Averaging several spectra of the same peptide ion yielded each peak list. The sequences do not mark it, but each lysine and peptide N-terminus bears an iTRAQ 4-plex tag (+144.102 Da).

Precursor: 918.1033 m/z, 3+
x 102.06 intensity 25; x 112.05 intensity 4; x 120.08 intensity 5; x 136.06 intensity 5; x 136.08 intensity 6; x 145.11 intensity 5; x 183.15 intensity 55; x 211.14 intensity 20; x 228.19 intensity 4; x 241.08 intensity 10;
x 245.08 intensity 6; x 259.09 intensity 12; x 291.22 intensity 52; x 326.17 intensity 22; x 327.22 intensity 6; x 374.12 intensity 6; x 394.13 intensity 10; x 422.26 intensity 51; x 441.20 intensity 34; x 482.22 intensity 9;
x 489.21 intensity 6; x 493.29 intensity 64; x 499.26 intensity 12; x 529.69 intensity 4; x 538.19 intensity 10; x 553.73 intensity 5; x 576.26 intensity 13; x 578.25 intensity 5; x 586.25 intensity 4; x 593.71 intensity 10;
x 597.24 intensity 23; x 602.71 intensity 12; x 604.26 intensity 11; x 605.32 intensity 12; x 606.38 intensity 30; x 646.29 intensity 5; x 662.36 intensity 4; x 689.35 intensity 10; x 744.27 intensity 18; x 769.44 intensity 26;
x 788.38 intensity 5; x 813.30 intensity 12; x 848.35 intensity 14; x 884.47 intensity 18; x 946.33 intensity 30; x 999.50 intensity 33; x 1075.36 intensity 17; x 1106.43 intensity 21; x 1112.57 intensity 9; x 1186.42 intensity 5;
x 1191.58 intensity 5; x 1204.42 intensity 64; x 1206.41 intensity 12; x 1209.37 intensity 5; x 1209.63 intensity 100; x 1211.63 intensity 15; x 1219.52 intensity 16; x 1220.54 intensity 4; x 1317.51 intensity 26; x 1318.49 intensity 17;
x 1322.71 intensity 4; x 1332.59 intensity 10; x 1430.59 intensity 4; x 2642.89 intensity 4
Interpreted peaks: y1 +K = 291.22, y2 +M = 422.26, y3 +A = 493.29, y4 +L = 606.38, y5 +Y = 769.44, y6 +D = 884.47, y7 +D = 999.50, y8 +I = 1112.57, y9 +P = 1209.63, y9 2+ = 605.32, y10 +L = 1322.71, b3 +S(+79.97)LG = 482.22, b4 +D = 597.24, b5 +M(+15.99) = 744.27, b7 +SD = 946.33, b8 +E = 1075.36, b9 +E = 1204.42, b10 +L = 1317.51, b11 +L = 1430.59, b2-H3PO4 = 327.22, b4-H3PO4 = 499.26, b5-H3PO4 = 646.29, b6-H2O = 813.30, b7-H3PO4 = 848.35, b9-H3PO4 = 1106.43, b9-H2O = 1186.42, b10-H3PO4 = 1219.52, b11-H3PO4 = 1332.59, int LP-CO = 183.15, int LP = 211.14, int EE-H2O = 241.08, int DE = 245.08, int EE = 259.09, int PID = 326.17, int DEE = 374.12, int DDY = 394.13, int PIDD = 441.20, int PIDDY = 604.26, Imm-E = 102.06, Imm-Y = 136.08, intact tag = 145.11, b10-H3PO4 isotope = 1220.54
Call: S(+79.97)LGDM(+15.99)SDEELLLPIDDYLAMK, probability 99%
Share of listed intensity explained: 85%
Cleavages seen: 17 of 20
Protein: Titin (Ttn, A2ASS6)
Taxon: Mus musculus
Residues the ladder does not order: S1-G3, S6-D7

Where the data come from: Organism: Mus musculus. Fragmentation = HCD.